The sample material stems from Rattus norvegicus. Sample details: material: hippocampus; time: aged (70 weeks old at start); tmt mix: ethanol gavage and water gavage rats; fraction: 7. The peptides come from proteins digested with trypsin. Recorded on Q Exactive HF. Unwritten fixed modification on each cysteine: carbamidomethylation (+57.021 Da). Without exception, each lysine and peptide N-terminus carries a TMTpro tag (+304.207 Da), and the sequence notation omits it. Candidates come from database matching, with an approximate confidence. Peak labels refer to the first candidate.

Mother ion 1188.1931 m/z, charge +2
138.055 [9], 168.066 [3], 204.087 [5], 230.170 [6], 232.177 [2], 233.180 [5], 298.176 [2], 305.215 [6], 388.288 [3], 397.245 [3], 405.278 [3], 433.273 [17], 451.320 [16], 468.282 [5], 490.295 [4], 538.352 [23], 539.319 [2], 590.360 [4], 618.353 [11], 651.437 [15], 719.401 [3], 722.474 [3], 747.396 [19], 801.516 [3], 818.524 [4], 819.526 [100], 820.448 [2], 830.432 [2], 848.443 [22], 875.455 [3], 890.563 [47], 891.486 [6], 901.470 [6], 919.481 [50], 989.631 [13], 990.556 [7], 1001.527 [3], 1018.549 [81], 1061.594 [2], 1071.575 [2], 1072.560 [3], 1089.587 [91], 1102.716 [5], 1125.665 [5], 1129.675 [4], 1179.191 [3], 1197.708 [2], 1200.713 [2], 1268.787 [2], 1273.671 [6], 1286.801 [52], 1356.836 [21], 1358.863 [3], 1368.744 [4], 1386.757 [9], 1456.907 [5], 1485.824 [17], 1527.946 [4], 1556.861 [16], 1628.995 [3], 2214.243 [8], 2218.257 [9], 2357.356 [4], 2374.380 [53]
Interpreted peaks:
298.176	PSL internal
305.215	intact tag
397.245	PSLV internal
405.278	a1
433.273	b1
451.320	y1
468.282	PSLVA internal
490.295	b2
538.352	y2
590.360	a3
618.353	b3
651.437	y3
719.401	a4
722.474	y4
747.396	b4
801.516	y5-H2O
819.526	y5
820.448	a5
830.432	b5-H2O
848.443	b5
890.563	y6
891.486	a6
901.470	b6-H2O
919.481	b6
989.631	y7
990.556	a7
1001.527	b7-NH3
1018.549	b7
1061.594	a8
1071.575	b8-H2O
1072.560	b8-NH3
1089.587	b8
1102.716	y8
1179.191	precursor-H2O(2+)
1268.787	y10-H2O
1273.671	b10
1286.801	y10
1368.744	b11-H2O
1386.757	b11
1456.907	y12
1485.824	b12
1527.946	y13
1556.861	b13
1628.995	y14
Sequences that fit:
- QGQETAVAPSLVAPALSK | 99%
Monoisotopic mass: 2374.3717 Da
Precursor error: -0.0 ppm
Source protein: Microtubule-associated protein RP/EB family member 1 (Mapre1, Q66HR2)
Location: 131-148
Protein's organism: Rattus norvegicus
Precursor neutral mass: 2374.372 Da
Residues whose order the peaks leave open: P9-S10